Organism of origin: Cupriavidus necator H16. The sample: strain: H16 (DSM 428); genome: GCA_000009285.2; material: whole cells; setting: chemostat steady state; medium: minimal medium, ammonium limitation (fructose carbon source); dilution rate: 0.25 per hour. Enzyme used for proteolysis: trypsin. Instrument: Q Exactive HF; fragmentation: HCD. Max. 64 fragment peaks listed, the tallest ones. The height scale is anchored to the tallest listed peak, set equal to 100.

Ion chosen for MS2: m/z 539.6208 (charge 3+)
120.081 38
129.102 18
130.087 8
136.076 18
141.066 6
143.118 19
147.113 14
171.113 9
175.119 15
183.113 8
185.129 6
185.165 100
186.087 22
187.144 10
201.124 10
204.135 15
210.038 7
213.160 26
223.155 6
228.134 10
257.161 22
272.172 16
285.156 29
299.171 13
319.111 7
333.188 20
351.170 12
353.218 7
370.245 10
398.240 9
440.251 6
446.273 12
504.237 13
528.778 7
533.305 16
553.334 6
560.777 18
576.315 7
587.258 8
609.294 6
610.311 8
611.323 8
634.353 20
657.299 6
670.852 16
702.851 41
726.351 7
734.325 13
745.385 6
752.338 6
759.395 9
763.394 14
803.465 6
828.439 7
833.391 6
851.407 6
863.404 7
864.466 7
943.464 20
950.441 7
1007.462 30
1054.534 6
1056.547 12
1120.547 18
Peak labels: 147.113 = y1, 204.135 = y2, 351.170 = y3, 611.323 = y5, 726.351 = y6, 863.404 = y7, 950.441 = y8, 1007.462 = y9, 504.237 = y9(2+), 1120.547 = y10, 560.777 = y10(2+), 610.311 = y11(2+), 702.851 = y14(2+), 759.395 = y15(2+), 213.160 = b2, 398.240 = b5, 129.102 = y1-18, 130.087 = y1-17, 943.464 = y9-64, 1056.547 = y10-64, 528.778 = y10-64(2+), 670.852 = y14-64(2+), 185.165 = a2, 370.245 = a5, 143.118 = internal LG-28, 171.113 = internal LG, 186.087 = internal GGA, 228.134 = internal LGG, 285.156 = internal GGAV, 299.171 = internal LGGA, 120.081 = F immonium
Rank 1: VLGGAVLGSHDFIM(+15.99)GK
Match confidence: almost certain, 99%
Calculated monoisotopic mass: 1615.8392 Da
Precursor mass error: +0.8 ppm
Intensity explained: 64%
Bonds covered: 12 of 15
Observed mass: 1615.841 Da
Order taken from the database: G3-A5, F12-I13
Likely co-fragmented peptide: EDGRFFVETSLGTR, 3+, precursor 538.60. Ions: 175.119 = y1, 333.188 = y3, 446.273 = y4, 533.305 = y5, 634.353 = y6, 752.338 = b6, 763.394 = y7, 851.407 = b7